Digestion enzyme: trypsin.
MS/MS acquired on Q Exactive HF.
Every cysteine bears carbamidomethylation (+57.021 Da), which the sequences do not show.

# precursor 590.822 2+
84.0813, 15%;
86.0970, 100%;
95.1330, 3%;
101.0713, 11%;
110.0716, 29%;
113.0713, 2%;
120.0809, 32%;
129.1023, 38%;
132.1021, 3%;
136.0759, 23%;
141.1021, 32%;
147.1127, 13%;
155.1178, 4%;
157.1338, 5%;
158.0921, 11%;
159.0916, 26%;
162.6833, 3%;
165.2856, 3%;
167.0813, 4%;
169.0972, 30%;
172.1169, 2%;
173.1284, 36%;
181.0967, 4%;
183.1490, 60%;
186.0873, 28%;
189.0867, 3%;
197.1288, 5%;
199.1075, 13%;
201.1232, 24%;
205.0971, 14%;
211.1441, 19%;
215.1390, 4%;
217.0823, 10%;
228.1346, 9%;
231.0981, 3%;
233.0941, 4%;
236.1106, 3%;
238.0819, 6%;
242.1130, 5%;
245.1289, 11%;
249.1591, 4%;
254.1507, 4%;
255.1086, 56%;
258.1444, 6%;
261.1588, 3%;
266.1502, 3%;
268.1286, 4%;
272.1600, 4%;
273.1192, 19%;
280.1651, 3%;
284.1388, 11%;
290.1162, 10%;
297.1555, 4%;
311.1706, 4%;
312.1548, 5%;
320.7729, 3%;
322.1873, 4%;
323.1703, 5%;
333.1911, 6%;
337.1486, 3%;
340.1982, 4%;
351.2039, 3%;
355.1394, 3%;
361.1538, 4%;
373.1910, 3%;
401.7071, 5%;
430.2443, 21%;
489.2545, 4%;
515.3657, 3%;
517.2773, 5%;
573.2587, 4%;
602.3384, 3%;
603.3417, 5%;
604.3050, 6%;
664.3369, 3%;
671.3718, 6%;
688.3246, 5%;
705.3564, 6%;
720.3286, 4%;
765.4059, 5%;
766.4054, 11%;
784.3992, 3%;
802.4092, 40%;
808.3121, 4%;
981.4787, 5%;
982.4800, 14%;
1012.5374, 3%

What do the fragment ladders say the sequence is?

Converting the precursor at m/z 590.822 (2+) to neutral mass gives 1179.629 Da.

y ions: C-terminus first, starting mass water plus a proton (19.018):
y1 147.1127: +128.0949 = K
y2 333.1911: +186.0784 = W
y3 430.2443: +97.0532 = P
y4 517.2773: +87.0330 = S
y5 604.3050: +87.0277 = S
y6 705.3564: +101.0514 = T
y7 802.4092: +97.0528 = P
y9 1012.5374: +210.1282 = possibly L/I + P
Last y ion to MH+: 168.10 = possibly A + P

Take a proton (1.007) as the start and read the b series from the N-terminus:
b2 169.0972: +168.0899 = possibly A + P
b3 266.1502: +97.0530 = P

Joining the ladders at b 266.1502 and y 802.4092: 113.08 = L/I

These steps get as far as <gap 168.0899>PLPTSSPWK, leaving the gaps open. L is written for L/I.

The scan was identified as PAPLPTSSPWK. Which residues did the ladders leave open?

168.0899 Da is PA, whose residues add up to 168.090.
Total: 1179.629 Da calculated, 1179.629 Da from the precursor.

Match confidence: near certain
Identified fragments: 86.10 is immonium L/I, 802.41 is y7, 129.10 is y1-H2O, 141.10 is a2, 169.10 is b2, 159.09 is immonium W, 430.24 is y3, 84.08 is immonium K-NH3, 147.11 is y1, 333.19 is y2, 604.31 is y5, 705.36 is y6, 688.32 is y6-NH3, 517.28 is y4, 401.71 is y7++, 266.15 is b3, 784.40 is y7-H2O, 1012.54 is y9